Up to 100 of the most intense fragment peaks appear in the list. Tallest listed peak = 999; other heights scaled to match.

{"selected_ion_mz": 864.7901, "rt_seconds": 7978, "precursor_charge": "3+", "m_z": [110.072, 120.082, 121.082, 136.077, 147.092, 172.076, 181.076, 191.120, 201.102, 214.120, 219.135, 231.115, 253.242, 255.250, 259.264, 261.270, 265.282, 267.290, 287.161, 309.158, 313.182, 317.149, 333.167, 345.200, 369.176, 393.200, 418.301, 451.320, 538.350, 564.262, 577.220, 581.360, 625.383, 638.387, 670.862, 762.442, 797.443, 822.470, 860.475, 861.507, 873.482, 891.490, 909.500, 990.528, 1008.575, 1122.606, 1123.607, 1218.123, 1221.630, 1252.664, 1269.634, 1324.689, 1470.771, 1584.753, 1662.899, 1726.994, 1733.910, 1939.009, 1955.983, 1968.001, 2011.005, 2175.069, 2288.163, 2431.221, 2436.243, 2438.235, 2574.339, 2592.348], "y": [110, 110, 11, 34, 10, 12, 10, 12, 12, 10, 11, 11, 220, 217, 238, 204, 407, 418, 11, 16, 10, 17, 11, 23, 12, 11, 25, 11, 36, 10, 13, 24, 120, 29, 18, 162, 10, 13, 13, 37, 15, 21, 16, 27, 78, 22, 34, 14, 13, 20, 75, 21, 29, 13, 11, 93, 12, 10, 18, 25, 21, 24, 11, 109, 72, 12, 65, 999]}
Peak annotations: y1 451.320, y2 538.350, y3 625.383, y4 762.442, y5 861.507, y7 1123.607, y8 1252.664, y10 1470.771, y17 2175.069, b1 418.301, b2 581.360, b3 638.387, b5 822.470, b6 909.500, b7 1008.575, b8 1122.606, b15 1968.001, b6-H2O 891.490, parent 2592.348, immonium H 110.072, immonium F 120.082, immonium Y 136.077
Best candidate: [TMTpro]-LYGPSSVNFAEDFVHSSK[TMTpro] (99%)
Chemical formula: C106[13C]14H180N24[15N]4O35
Matched intensity: 43%
Backbone bonds with an ion: 14 of 17
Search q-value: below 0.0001
Measured neutral mass: 2591.348 Da

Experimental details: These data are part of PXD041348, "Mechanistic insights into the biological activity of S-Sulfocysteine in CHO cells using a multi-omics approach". The sample was prepared from Cricetulus griseus. Sample conditions: run type: fraction series; strain: CHO-K1 GS; material: cells; extract: tryptic peptides, high pH reversed-phase fraction; fraction: fraction 3. Cleavage enzyme: trypsin. For these measurements the instrument was timsTOF Pro.